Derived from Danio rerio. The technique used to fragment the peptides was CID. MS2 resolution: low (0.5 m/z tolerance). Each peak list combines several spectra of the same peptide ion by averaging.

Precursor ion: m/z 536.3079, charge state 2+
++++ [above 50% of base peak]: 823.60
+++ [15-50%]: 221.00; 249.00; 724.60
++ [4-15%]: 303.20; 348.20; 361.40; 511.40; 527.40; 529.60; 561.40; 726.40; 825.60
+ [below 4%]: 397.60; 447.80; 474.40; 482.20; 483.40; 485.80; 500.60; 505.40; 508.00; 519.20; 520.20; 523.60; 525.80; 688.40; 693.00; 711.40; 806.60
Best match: TFVYSLLTK (prob. 0.99)
Modified residues: none; Calculated mass: 1070.6012 Da; Intensity explained: 81%; Bonds covered: 6 of 8; Stretches of unproven order: L7-K9
Identified fragments: 221.00 is a2, 249.00 is b2, 348.20 is b3, 361.40 is y3, 474.40 is y4, 483.40 is a4, 485.80 is y8²⁺, 511.40 is b4, 527.40 is p-H2O²⁺, 561.40 is y5, 711.40 is b6, 724.60 is y6, 823.60 is y7